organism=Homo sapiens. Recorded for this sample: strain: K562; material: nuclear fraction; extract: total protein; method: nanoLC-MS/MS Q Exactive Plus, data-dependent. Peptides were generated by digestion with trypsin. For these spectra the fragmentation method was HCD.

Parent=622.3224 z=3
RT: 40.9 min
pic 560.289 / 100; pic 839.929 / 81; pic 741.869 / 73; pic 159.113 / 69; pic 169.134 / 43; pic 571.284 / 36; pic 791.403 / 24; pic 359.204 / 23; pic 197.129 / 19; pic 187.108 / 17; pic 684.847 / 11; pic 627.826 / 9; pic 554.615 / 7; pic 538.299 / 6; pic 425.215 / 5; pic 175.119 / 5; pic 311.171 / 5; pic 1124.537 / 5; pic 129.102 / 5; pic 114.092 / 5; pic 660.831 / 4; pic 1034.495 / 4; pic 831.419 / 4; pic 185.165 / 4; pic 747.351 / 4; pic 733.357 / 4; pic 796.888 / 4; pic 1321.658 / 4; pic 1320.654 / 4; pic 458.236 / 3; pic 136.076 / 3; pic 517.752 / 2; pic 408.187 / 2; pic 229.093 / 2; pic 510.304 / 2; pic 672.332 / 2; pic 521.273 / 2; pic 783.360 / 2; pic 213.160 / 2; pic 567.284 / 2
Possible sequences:
  SVPVNNLPERSPTDSPR | 99%
Modified residues: none
Elemental formula: C78H129N25O28
Monoisotopic mass: 1863.9439 Da
Bonds covered: 10 of 16
Protein match: Centromere protein F (CENPF, P49454)
Protein positions: 3069-3085
Protein's organism: Homo sapiens
What each peak is: 560.289 = y15+++ | 839.929 = y15++ | 741.869 = y13++ | 159.113 = a2 | 169.134 = internal VP-CO | 571.284 = y10++ | 791.403 = y14++ | 359.204 = y3 | 197.129 = internal VP | 187.108 = b2 | 684.847 = y12++ | 627.826 = y11++ | 538.299 = internal PVNNL | 425.215 = internal PVNN | 175.119 = y1 | 311.171 = internal PVN | 1124.537 = y10-NH3 | 831.419 = y15-NH3++ | 733.357 = y13-NH3++ | 458.236 = y8++ | 229.093 = internal NN | 672.332 = y6